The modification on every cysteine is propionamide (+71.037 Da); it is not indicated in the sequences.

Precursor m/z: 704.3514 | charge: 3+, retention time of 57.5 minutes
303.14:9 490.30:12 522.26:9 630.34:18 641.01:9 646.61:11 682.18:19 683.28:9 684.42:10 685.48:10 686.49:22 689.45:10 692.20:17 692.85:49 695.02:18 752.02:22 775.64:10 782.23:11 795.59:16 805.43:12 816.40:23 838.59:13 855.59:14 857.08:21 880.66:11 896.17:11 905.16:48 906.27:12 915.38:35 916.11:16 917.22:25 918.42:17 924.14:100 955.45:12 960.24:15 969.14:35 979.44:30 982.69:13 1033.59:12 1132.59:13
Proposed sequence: TYSGLSPVIDVYDANNVQR
Confidence in the match: 0.99
Share of listed intensity explained: 51%
Bond coverage: 12 of 18
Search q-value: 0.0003
Ion assignments:
303.14 9 y2
490.30 12 y8^2
522.26 9 b5
630.34 18 y5
641.01 9 none
646.61 11 none
682.18 19 none
683.28 9 none
684.42 10 none
685.48 10 none
686.49 22 none
689.45 10 none
692.20 17 none
692.85 49 none
695.02 18 none
752.02 22 y13^2
775.64 10 none
782.23 11 none
795.59 16 y14^2
805.43 12 b8
816.40 23 y7
838.59 13 none
855.59 14 b16^2
857.08 21 none
880.66 11 y16^2
896.17 11 b17-H2O^2
905.16 48 b17^2
906.27 12 none
915.38 35 none
916.11 16 none
917.22 25 none
918.42 17 none
924.14 100 y17^2
955.45 12 none
960.24 15 none
969.14 35 b18^2
979.44 30 y8
982.69 13 none
1033.59 12 b10
1132.59 13 b11

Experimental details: Experimental condition: run type: fraction series; organism: Methanosaeta and Candidatus Velamenicoccus archaeovorus (enrichment culture); material: cells; medium: methanogenic medium with limonene as carbon source; fraction: gel slice 02. Proteins were subjected to digestion with trypsin. The peptide ions were fragmented by CID; the mass spectrometer was LTQ Orbitrap Velos. Expect fragment mass errors of up to 0.5 m/z.